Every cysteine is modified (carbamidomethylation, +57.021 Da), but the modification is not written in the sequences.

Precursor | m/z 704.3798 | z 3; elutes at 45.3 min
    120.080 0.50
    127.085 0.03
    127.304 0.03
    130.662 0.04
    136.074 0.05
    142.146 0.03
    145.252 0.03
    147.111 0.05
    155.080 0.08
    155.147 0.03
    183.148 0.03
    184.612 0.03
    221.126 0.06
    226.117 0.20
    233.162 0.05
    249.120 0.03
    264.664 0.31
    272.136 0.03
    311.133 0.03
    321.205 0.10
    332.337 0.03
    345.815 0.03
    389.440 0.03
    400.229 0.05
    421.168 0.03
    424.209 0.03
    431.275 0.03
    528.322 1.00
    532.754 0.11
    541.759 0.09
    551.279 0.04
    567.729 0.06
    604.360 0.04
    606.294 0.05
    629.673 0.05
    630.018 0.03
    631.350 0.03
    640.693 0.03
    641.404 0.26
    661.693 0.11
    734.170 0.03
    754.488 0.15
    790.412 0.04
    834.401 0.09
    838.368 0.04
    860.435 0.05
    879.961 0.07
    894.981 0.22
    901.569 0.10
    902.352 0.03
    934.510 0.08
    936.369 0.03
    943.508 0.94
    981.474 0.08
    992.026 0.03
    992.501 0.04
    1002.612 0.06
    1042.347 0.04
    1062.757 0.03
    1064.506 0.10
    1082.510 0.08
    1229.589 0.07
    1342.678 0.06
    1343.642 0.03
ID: AGPPPIQDGEFTFLLPAGRK, probability 99%
Calculated mass: 2110.1211 Da; Mass error: -1.7 ppm; Bond coverage: 9 of 19; Protein: Transmembrane emp24 domain-containing protein 1 (TMED1, Q13445); Protein positions: 24-43; Order taken from the database: A1-G2, P5-F11, T12-F13, A17-R19
Identified fragments:
m/z 147.111: y1
m/z 431.275: y4
m/z 528.322: y5
m/z 264.664: y5++
m/z 641.404: y6
m/z 321.205: y6++
m/z 754.488: y7
m/z 1002.612: y9
m/z 894.981: y16++
m/z 943.508: y17++
m/z 992.026: y18++
m/z 661.693: y18+++
m/z 226.117: b3
m/z 631.350: y11-NH3++
m/z 934.510: y17-H2O++
m/z 127.085: int(GP-CO)
m/z 155.080: int(GP)
m/z 221.126: int(FT-CO)
m/z 249.120: int(FT)
m/z 551.279: int(PPIQD)
m/z 120.080: imm. F

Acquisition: The analysed material came from Homo sapiens. The data were collected using HCD fragmentation.